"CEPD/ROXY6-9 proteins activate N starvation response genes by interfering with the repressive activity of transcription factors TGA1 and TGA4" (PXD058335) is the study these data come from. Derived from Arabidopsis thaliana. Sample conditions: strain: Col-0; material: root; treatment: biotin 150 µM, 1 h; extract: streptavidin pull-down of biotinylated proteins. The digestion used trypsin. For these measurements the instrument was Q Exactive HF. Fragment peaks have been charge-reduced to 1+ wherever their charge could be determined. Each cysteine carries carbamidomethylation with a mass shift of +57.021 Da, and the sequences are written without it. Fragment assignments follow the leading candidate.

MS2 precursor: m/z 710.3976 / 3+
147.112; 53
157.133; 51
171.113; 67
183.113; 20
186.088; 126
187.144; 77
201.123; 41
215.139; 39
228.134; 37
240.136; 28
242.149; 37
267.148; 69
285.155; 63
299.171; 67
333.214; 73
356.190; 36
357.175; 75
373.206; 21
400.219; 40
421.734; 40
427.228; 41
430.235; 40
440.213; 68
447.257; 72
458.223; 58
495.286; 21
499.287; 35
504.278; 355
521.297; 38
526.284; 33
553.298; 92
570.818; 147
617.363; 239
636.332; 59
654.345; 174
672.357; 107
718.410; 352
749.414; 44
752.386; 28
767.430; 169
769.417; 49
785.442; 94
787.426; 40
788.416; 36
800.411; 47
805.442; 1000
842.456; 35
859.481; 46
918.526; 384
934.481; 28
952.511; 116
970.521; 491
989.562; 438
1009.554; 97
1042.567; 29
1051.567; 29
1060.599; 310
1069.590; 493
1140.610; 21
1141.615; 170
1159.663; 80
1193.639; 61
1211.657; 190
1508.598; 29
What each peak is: 147.112 (y1) | 171.113 (b2) | 183.113 (int(IS-H2O)) | 186.088 (int(GQ)) | 187.144 (int(TL-CO)) | 201.123 (int(IS)) | 215.139 (int(TL)) | 228.134 (b3) | 242.149 (int(VAA)) | 285.155 (int(GQV)) | 299.171 (int(IGQ)) | 333.214 (y3) | 356.190 (int(GQVA)) | 357.175 (b4) | 373.206 (int(AIST)) | 400.219 (int(TIGQ)) | 430.235 (y4-NH3) | 440.213 (b5-H2O) | 447.257 (y4) | 458.223 (b5) | 495.286 (y10^2) | 504.278 (y5) | 553.298 (b6-H2O) | 617.363 (y6) | 654.345 (b7-H2O) | 672.357 (b7) | 718.410 (y7) | 767.430 (b8-H2O) | 785.442 (b8) | 787.426 (y8-H2O) | 788.416 (y8-NH3) | 805.442 (y8) | 842.456 (b9) | 918.526 (y9) | 952.511 (b10-H2O) | 970.521 (b10) | 989.562 (y10) | 1051.567 (b11-H2O) | 1060.599 (y11) | 1069.590 (b11) | 1159.663 (y12) | 1211.657 (b13)
Best candidate: LGGETLTIGQVAAISTIGNSVK (99%)
Modified residues: none
Molecular formula: C92H161N25O32
Intensity explained: 84%
Neutral mass: 2128.171 Da
Specificity: one end was not made by the enzyme
Order not fixed by the main ion series: L1-G2, L6-T7, S20-V21